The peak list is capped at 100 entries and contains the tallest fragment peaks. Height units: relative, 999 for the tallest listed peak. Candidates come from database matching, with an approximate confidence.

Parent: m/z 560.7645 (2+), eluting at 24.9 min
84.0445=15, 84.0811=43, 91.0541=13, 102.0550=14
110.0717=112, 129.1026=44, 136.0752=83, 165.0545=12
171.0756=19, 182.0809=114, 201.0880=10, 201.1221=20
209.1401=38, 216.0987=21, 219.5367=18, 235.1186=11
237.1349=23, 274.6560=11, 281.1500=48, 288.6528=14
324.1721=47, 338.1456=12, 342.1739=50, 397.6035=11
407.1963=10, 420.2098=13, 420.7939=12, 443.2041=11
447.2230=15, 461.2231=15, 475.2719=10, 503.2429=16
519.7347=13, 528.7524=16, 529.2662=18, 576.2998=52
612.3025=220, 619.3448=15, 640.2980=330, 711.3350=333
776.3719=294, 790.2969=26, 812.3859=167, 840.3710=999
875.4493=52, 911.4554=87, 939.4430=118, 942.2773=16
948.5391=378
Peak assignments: imm. E-H2O (84.0445), imm. E (102.0550), imm. H (110.0717), imm. Y (136.0752), y1 (182.0809), internal-AE (201.0880), y2 (281.1500), internal-HAE (338.1456), b8-H2O 2+ (461.2231), b4 (503.2429), b5-CH4SO (576.2998), a5 (612.3025), b5 (640.2980), b6 (711.3350), a7 (812.3859), b7 (840.3710), b8-CH4SO (875.4493), a8 (911.4554), b8 (939.4430)
Best match: RAM[Oxidation]QHAEVY [0.99]
Error: +1.2 ppm | Cleavages seen: 5 of 8 | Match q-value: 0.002 | Protein match: Protein PBDC1 (PBDC1, Q9BVG4) | Protein positions: 42-50 | Taxon: Homo sapiens | Observed mass: 1119.514 Da | Order not fixed by the main ion series: R1-Q4

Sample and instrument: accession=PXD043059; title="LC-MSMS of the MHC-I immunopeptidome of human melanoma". Source organism: Homo sapiens. Protease digestion: not performed. Tandem mass spectra were obtained on orbitrap.